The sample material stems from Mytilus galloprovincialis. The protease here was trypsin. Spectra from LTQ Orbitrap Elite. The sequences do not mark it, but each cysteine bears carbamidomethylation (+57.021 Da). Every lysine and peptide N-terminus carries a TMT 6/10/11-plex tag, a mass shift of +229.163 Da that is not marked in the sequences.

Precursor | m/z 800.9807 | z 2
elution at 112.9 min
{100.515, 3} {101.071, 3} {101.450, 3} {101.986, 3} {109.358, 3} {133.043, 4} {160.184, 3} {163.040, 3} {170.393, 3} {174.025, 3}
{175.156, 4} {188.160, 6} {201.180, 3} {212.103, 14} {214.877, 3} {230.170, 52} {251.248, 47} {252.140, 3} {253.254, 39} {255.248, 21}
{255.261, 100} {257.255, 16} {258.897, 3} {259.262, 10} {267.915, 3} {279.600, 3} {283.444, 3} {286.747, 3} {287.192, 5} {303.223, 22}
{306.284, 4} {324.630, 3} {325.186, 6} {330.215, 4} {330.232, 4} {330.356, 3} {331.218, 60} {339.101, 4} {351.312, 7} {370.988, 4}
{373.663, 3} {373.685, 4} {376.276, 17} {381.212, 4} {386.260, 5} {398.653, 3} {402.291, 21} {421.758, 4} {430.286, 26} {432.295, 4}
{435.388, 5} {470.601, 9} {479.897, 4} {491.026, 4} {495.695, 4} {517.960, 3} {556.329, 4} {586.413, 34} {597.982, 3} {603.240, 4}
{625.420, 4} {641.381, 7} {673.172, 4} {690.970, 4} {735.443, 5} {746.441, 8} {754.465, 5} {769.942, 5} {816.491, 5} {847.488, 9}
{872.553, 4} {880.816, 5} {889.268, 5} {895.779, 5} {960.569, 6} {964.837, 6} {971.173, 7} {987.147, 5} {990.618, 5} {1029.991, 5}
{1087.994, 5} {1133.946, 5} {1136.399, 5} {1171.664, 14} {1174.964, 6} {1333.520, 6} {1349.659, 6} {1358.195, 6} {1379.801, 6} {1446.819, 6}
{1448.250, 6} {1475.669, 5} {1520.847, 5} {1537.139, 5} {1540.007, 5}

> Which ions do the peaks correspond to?
376.276 y1, 586.413 y3, 746.441 y4, 847.488 y5, 960.569 y6, 1171.664 y8, 331.218 b1, 430.286 b2, 641.381 b4, 754.465 b5, 303.223 a1, 402.291 a2, 325.186 PNL internal, 133.043 Imm-C(cam), 230.170 intact tag

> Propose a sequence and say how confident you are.
TVPNLTCPIK
Posterior probability: 0.99